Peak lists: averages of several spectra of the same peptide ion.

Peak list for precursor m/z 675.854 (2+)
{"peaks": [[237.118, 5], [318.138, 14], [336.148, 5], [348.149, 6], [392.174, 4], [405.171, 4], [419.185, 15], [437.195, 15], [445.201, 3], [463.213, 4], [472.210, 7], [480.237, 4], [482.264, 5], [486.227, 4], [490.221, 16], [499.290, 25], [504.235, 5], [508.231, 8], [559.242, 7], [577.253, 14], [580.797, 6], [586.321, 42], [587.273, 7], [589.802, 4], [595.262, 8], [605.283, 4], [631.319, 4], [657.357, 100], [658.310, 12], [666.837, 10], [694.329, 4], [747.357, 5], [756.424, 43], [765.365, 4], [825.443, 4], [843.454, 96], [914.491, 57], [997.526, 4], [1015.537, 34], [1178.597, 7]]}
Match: ATYTASVASPAGVR, 99%
Mods: none; Molecular formula: C58H95N17O20; Matched intensity: 88%; Stretches of unproven order: A1-T2, P10-R14
Labelled peaks: y7 at 657.357, y9 at 843.454, y10 at 914.491, y8 at 756.424, y6 at 586.321, y11 at 1015.537, y5 at 499.290, b5-18 at 490.221, b4-18 at 419.185, b4 at 437.195, b6-18 at 577.253, b3-18 at 318.138, parent-18(2+) at 666.837, b5 at 508.231, b6 at 595.262, y12 at 1178.597, y12-18(2+) at 580.797, y5-17 at 482.264, b8-18 at 747.357, b3 at 336.148, y9-18 at 825.443, b7 at 694.329, y13-18(2+) at 631.319, y11-18 at 997.526, a5 at 480.237, y12(2+) at 589.802, b8 at 765.365

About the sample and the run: Sample organism: Zea mays. For these spectra the fragmentation method was CID.